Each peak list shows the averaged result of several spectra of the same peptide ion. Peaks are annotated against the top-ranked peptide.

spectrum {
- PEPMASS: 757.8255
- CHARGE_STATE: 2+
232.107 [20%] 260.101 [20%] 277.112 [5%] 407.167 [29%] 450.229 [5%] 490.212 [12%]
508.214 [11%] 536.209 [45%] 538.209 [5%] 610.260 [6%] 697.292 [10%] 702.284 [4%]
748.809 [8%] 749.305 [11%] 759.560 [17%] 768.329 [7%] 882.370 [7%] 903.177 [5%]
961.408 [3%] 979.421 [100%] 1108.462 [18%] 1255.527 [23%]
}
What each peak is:
450.229 → y4
610.260 → y5 +C[+57.0215]
697.292 → y6 +S
768.329 → y7 +A
882.370 → y8 +N
979.421 → y9 +P
490.212 → y9++
1108.462 → y10 +E
1255.527 → y11 +F
260.101 → b2 +C[+57.0215]V
407.167 → b3 +F
536.209 → b4 +E
961.408 → y9-H2O
232.107 → a2
508.214 → a4
748.809 → p-H2O++
749.305 → p-NH3++
277.112 → int(FE)
Candidate peptides:
- C[+57.0215]VFEPNASC[+57.0215]ATMK - 0.99
Calculated monoisotopic mass: 1513.6364 Da
Explained intensity: 92%
Cleavages seen: 8 of 12
Stretches of unproven order: C1-V2, A10-K13

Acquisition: Source species: Zea mays. Fragmentation = CID.